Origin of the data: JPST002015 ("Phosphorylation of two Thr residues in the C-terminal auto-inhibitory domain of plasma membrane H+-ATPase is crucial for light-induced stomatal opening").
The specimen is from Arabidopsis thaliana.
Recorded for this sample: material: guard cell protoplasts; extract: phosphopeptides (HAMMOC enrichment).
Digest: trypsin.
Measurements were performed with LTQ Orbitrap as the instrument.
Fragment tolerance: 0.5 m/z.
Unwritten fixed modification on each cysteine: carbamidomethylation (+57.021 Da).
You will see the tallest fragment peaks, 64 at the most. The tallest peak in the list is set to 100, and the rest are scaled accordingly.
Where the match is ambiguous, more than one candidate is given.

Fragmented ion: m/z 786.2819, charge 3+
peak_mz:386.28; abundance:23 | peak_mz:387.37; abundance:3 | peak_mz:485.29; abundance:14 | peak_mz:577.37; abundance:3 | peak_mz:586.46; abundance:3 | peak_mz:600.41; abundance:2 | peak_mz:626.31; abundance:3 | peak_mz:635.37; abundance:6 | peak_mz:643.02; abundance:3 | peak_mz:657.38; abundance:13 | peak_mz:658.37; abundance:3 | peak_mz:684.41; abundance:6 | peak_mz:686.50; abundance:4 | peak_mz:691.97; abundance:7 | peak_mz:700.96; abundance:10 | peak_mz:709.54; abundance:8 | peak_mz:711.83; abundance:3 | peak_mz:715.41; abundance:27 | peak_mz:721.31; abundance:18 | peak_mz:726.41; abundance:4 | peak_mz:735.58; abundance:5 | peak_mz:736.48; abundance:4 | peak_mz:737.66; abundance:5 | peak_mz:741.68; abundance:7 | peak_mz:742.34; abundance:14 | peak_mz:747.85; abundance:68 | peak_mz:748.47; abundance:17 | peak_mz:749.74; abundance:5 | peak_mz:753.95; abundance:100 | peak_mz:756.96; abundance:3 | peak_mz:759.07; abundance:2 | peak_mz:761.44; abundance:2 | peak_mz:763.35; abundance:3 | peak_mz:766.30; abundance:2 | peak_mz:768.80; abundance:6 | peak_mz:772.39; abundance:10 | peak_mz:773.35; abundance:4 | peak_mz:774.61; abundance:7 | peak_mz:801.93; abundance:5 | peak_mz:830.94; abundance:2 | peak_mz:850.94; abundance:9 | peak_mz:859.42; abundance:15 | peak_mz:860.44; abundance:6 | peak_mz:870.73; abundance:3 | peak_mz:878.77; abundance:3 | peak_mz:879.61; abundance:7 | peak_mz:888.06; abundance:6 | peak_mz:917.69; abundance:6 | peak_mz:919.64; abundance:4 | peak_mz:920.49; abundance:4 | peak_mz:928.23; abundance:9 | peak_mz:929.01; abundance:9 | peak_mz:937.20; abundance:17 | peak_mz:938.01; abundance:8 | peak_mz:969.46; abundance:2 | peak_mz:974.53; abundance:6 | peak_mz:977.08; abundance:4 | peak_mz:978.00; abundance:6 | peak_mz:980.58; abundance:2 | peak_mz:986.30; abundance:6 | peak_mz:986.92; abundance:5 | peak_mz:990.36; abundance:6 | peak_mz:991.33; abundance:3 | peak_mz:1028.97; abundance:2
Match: NS(ph)QNSCRSS(ph)GEMSDGDVPGGR
Confidence: 0.40
Other contenders: NS(ph)QNSCRS(ph)SGEMSDGDVPGGR (0.35); NS(ph)QNS(ph)CRSSGEMSDGDVPGGR (0.10)
Fragment ions, taking the likeliest candidate: {"y4": 386.28, "y4 isotope": 387.37, "y5": 485.29, "y6": 600.41, "b11-H3PO4++": 635.37, "y7": 657.38, "y7 isotope": 658.37, "b12-H3PO4++": 700.96, "y20+++": 748.47, "b12++": 749.74, "precursor-H3PO4+++": 753.95, "y8": 772.39, "y8 isotope": 773.35, "b14-H3PO4++": 801.93, "b14++": 850.94, "y9": 859.42, "y9 isotope": 860.44, "b16-H3PO4++": 888.06, "b16++ or b17-H3PO4++": 937.20, "y18++": 974.53, "y10": 990.36, "y10 isotope": 991.33}